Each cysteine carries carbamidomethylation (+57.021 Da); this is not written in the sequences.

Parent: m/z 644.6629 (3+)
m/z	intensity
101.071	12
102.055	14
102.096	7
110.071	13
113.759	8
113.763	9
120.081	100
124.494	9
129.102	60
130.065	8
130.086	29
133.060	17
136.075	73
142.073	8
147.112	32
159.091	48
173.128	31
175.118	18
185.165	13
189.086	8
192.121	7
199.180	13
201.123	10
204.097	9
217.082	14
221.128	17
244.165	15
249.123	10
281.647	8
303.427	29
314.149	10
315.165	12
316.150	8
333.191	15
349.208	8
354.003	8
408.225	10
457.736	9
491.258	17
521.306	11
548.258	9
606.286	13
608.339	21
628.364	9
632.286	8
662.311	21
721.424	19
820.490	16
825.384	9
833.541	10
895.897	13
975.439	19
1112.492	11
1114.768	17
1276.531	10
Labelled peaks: 147.112 -> y1 +K, 408.225 -> y3 +NF, 521.306 -> y4 +I, 608.339 -> y5 +S, 721.424 -> y6 +L, 820.490 -> y7 +V, 315.165 -> b3 +KDA, 662.311 -> b6 +EAF, 825.384 -> b7 +Y, 1112.492 -> b10 +ASE, 606.286 -> b11^2 +V, 129.102 -> y1-18, 130.086 -> y1-17, 249.123 -> b5-18^2, 173.128 -> internal-LS-28, 189.086 -> internal-SE-28, 201.123 -> internal-LS, 217.082 -> internal-SE, 316.150 -> internal-SEV, 102.055 -> immonium E, 120.081 -> immonium F, 136.075 -> immonium Y
Possible identities:
* KDAEAFYASEVLSINFK	99%
Mods: none
Mass error: -0.4 ppm
Backbone bonds with an ion: 9 of 16
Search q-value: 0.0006

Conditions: Digestion: trypsin. Spectrometer: Q Exactive HF-X.